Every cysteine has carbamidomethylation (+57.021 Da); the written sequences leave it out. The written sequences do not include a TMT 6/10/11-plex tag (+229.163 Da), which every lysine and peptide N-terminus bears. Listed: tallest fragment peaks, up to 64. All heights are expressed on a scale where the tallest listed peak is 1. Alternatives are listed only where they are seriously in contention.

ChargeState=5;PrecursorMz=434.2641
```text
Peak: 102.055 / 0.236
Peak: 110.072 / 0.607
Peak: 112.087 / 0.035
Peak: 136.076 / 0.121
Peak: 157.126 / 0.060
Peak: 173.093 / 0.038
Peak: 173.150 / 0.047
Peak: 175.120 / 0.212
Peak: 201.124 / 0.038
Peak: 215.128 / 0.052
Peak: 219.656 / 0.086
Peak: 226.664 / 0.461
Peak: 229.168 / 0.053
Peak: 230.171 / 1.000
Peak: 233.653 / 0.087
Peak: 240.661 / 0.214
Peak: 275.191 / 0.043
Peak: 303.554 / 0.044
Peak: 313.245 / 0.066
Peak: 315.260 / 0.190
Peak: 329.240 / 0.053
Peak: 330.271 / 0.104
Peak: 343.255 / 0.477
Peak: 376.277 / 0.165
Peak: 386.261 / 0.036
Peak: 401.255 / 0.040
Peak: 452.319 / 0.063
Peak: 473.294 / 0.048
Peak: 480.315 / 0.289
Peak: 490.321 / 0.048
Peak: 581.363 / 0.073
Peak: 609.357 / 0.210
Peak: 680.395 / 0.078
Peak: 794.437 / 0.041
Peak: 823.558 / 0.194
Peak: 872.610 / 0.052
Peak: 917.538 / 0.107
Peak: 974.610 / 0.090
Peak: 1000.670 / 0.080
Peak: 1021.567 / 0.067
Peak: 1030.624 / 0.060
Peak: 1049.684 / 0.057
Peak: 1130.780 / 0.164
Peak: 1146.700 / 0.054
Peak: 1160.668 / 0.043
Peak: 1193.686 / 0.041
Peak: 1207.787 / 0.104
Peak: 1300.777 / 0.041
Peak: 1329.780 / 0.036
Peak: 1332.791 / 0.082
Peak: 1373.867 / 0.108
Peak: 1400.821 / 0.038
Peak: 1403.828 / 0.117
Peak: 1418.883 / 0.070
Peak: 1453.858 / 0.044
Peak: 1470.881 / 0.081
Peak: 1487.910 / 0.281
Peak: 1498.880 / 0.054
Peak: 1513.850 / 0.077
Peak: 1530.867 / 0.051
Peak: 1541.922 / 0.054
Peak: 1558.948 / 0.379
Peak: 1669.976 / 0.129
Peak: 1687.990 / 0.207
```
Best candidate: LHEANNELQKKR (confident, 99%)
Formula: C86[13C]12H166N25[15N]3O26 | Calculated mass: 2166.2842 Da | Precursor error: -0.0 ppm | Explained intensity: 63% | Bonds covered: 7 of 11 | Protein's organism: Homo sapiens | Measured neutral mass: 2166.284 Da | Stretches of unproven order: N6-E7, L8-K11
Ion assignments: {"230.171": "tag ion", "110.072": "immonium H", "343.255": "b1", "1558.948": "y9", "480.315": "b2", "1487.910": "y8", "102.055": "immonium E", "240.661": "b2 2+", "175.120": "y1", "609.357": "b3", "1687.990": "y10", "315.260": "a1", "1130.780": "y5", "1669.976": "y10-H2O", "1373.867": "y7", "1470.881": "y8-NH3", "1000.670": "y4-NH3", "680.395": "b4", "581.363": "a3", "452.319": "a2", "1541.922": "y9-NH3", "872.610": "y3-NH3", "794.437": "b5", "112.087": "immonium R-NH3"}

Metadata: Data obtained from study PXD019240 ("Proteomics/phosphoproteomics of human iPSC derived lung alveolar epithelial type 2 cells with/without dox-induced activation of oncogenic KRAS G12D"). The sample was sourced from Homo sapiens. Conditions of this sample: strain: iPSC line with NKX2-1 GFP and SFTPC tdTomato reporters; material: iPSC-derived alveolar epithelial type 2 cells; genotype: doxycycline-inducible KRAS G12D in AAVS1; extract: whole proteome; tmt mix: doxycycline vs vehicle. Proteolysis was carried out with trypsin. The instrument in this experiment was Q Exactive HF-X. The software merged each recognised isotope cluster into one peak at charge 1.